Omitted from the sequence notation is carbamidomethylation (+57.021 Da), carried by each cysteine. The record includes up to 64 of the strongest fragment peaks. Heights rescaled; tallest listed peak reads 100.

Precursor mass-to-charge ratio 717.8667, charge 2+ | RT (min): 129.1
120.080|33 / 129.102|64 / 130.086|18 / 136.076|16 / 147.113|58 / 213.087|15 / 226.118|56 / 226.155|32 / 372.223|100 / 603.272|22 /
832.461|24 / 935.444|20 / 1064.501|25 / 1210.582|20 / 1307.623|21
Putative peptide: KPDFDAFIEPQK
Assignment confidence: fairly high
Alternative assignments: n/a
Mods: none
Calculated mass: 1433.7191 Da
Precursor error: -0.2 ppm
Matched intensity: 80%
From protein: Phosphoribulokinase (PRK1, B8BZ40)
Protein positions: 217-228
Order not fixed by the main ion series: K1-P2, D3-D5, A6-E9, P10-Q11
Peak identities: 120.08 [immonium F] | 129.10 [y1-H2O] | 130.09 [y1-NH3] | 147.11 [y1] | 213.09 [PD internal] | 226.12 [PQ internal] | 226.16 [b2] | 372.22 [y3] | 603.27 [b5] | 832.46 [y7]

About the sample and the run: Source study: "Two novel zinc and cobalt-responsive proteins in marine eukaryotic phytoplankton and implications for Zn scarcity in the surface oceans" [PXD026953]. Log-phase biomass pooled from duplicate cultures; SDS/HEPES lysis, DTT/iodoacetamide, magnetic bead (SP3-like) cleanup, overnight trypsin digestion; reverse-phase LC-MS/MS on a Q Exactive, technical triplicate injections, spectral counting. The protease here was trypsin. Instrument = Q Exactive.